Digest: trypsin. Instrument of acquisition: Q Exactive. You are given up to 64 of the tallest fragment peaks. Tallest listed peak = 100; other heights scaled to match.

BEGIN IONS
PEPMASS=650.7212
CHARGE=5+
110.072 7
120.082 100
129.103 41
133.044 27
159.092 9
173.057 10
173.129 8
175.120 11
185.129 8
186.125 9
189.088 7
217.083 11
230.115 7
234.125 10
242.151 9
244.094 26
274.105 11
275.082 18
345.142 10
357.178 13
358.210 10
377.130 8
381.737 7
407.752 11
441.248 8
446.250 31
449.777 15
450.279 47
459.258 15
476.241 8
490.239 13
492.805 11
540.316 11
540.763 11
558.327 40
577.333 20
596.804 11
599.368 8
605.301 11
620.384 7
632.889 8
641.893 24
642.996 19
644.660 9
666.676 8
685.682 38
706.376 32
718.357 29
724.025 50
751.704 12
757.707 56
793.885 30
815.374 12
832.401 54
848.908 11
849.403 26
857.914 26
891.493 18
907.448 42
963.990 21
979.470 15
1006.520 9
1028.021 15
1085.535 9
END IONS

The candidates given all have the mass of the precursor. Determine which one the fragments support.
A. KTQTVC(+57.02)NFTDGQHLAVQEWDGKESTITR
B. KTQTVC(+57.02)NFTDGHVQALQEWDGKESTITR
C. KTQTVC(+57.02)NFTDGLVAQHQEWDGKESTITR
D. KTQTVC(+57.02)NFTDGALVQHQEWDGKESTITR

D = KTQTVC(+57.02)NFTDGALVQHQEWDGKESTITR.

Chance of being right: 99%
Fragment assignments: 110.072 -> imm H, 120.082 -> imm F, 133.044 -> imm C(cam), 159.092 -> imm W, 173.057 -> internal DG, 175.120 -> y1, 185.129 -> internal AL, 186.125 -> y3-H2O²⁺, 189.088 -> internal ST, 217.083 -> internal TD, 230.115 -> internal TQ, 242.151 -> internal GAL, 244.094 -> internal DGA, 274.105 -> internal TDG, 275.082 -> internal C(+57.02)N, 345.142 -> internal TDGA, 357.178 -> internal DGAL, 358.210 -> b3, 441.248 -> b4-H2O, 446.250 -> y8²⁺, 459.258 -> b4, 490.239 -> b8²⁺, 540.316 -> b5-H2O, 540.763 -> b9²⁺, 558.327 -> b5, 577.333 -> y5, 596.804 -> y10²⁺, 605.301 -> y15³⁺, 642.996 -> y16³⁺, 666.676 -> y17³⁺, 685.682 -> y18³⁺, 706.376 -> y6, 718.357 -> b6, 724.025 -> y19³⁺, 757.707 -> y20³⁺, 793.885 -> y13²⁺, 815.374 -> b7-NH3, 832.401 -> b7, 848.908 -> y14-H2O²⁺, 849.403 -> y14-NH3²⁺, 857.914 -> y14²⁺, 891.493 -> y8, 907.448 -> y15²⁺, 963.990 -> y16²⁺, 979.470 -> b8, 1006.520 -> y9, 1028.021 -> y18²⁺, 1085.535 -> y19²⁺